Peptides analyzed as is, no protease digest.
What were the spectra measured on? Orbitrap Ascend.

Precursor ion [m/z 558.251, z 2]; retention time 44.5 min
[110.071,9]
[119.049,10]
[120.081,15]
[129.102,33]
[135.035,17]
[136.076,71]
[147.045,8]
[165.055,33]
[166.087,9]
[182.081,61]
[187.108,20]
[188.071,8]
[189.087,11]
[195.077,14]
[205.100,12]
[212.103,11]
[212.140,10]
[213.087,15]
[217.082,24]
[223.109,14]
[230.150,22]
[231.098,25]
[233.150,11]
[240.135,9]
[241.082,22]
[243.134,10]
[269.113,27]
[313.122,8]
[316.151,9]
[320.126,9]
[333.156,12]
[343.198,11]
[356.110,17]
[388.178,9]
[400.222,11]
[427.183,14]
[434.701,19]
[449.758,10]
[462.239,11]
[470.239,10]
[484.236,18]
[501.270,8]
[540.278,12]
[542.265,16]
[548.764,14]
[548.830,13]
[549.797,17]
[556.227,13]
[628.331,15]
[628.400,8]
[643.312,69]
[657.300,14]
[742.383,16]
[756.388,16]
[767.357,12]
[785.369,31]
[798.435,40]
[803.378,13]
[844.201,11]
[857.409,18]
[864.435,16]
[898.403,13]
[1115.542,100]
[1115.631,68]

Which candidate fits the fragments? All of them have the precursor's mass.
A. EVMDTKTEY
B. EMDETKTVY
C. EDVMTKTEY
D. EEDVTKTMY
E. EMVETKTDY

D (EEDVTKTMY). The b and y ion matches total 1 for A, 1 for B, 1 for C, 7 for D and 1 for E.

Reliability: confident
Fragment annotation:
* 136.076 = Y immonium
* 182.081 = y1
* 231.098 = a2
* 241.082 = b2-H2O
* 313.122 = y2
* 316.151 = int DVT
* 356.110 = b3-H2O
* 462.239 = int TKTM
* 542.265 = y4
* 556.227 = b5-H2O
* 643.312 = y5
* 742.383 = y6
* 785.369 = b7-H2O
* 803.378 = b7
* 857.409 = y7